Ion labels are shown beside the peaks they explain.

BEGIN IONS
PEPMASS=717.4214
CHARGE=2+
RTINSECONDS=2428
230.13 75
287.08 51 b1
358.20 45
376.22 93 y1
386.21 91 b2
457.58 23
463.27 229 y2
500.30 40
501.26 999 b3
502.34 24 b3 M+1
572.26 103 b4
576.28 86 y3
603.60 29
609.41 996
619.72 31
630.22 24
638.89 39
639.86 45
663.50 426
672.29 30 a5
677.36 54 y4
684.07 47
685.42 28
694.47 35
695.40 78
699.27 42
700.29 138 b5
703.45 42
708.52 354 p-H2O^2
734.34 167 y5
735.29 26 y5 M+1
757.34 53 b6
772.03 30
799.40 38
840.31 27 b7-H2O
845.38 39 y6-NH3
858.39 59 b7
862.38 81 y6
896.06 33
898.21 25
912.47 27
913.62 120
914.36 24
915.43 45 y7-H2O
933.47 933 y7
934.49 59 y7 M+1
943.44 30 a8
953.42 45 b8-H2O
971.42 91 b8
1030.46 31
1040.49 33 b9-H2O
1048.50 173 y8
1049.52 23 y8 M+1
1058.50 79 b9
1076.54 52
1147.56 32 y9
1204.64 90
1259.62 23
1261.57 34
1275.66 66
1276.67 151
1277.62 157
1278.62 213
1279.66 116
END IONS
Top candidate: (+229.16)-GVDAQGTLSK(+229.16)
Certainty: firm
Modified residues: a TMT 6/10/11-plex tag on the N-terminus and a TMT 6/10/11-plex tag on K10 | Molecular formula: C56[13C]8H110N14[15N]2O20 | Calculated monoisotopic mass: 1432.8291 Da | Mass error: -0.6 ppm | Protein: Myelin basic protein (MBP, P02686) | Order not fixed by the main ion series: none

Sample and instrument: In terms of species, the sample is from Homo sapiens. Digest: trypsin. Mass spectrometer: Orbitrap Fusion. Fragmentation method: CID. Fragments were measured at unit resolution, so match them within 0.5 m/z.